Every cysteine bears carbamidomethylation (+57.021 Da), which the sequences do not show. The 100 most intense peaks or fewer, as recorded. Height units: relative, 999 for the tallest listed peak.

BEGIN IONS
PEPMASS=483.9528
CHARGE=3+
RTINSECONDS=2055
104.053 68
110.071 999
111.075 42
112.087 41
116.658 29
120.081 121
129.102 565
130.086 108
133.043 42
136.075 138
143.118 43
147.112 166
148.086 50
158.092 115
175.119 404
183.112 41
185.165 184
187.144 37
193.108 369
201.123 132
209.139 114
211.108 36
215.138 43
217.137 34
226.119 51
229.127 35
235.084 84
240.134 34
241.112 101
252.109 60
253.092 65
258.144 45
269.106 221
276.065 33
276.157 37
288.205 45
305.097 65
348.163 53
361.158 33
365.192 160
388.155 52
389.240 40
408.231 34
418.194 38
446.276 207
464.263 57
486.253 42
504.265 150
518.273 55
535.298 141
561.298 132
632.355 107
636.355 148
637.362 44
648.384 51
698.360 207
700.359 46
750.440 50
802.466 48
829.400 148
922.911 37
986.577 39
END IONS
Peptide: LNHVAIAVKDLEK [99%]
Modified residues: none
Precursor mass error: +1.0 ppm
Explained intensity: 43%
Bond coverage: 9 of 12
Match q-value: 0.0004
Precursor neutral mass: 1448.837 Da
Residues whose order the peaks leave open: L1-H3, A7-V8
Annotation: 147.112 is y1+; 276.157 is y2+; 389.240 is y3+; 504.265 is y4+; 632.355 is y5+; 802.466 is y7+; 986.577 is y9+; 365.192 is b3+; 464.263 is b4+; 535.298 is b5+; 648.384 is b6+; 129.102 is y1-H2O+; 130.086 is y1-NH3+; 258.144 is y2-H2O+; 486.253 is y4-H2O+; 211.108 is b2-NH3+; 348.163 is b3-NH3+; 518.273 is b5-NH3+; 110.071 is imm H; 111.075 is imm H iso1

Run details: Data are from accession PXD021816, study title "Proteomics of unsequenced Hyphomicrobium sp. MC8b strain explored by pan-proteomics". Sample: Hyphomicrobium sp. MC8b. Sample details: strain: MC8b; material: cells; medium: mineral minimal medium; time: exponential phase; genome: PRJEB40967. Proteins were proteolysed with trypsin. Acquired on Q Exactive HF.